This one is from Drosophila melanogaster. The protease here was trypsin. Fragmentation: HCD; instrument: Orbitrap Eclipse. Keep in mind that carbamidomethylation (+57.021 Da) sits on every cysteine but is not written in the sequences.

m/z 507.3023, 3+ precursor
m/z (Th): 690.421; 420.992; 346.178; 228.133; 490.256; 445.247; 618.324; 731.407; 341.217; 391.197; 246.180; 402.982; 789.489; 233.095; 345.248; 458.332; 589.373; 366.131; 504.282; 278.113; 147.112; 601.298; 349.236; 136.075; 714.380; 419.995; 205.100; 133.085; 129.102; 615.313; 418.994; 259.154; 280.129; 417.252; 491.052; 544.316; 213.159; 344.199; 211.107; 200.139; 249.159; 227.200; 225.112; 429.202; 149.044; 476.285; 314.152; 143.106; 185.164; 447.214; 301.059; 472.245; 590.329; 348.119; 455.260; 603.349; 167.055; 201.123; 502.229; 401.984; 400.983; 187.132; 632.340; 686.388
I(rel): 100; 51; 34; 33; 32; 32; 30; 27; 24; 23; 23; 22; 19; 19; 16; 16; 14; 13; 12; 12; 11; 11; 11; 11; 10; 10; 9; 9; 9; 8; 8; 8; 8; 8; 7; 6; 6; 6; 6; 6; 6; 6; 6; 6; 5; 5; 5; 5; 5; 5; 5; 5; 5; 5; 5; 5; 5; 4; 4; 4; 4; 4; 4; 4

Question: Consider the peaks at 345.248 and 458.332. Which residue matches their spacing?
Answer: Subtraction gives 113.084, which matches the residue mass of leucine or isoleucine (L/I) (113.084).

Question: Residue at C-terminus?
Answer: Residue: lysine (K).

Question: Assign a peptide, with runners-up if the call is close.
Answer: VQIYNLVTMLVVK
Confidence: 0.99

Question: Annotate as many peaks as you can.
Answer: y1-18 129.10, Imm-Y 136.08, y1 147.11, int(LV-28) 185.16, a2 200.14, int(VT) 201.12, int(TM-28) 205.10, b2-17 211.11, int(LV) 213.16, b2 228.13, int(TM) 233.10, y2 246.18, int(YN) 278.11, b3 341.22, int(MLV) 344.20, y3 345.25, int(TML) 346.18, int(IYN) 391.20, int(LVTM) 445.25, y4 458.33, a4 476.29, b4 504.28, y5 589.37, a5 590.33, b5-17 601.30, b5 618.32, y6 690.42, b6-17 714.38, b6 731.41, y7 789.49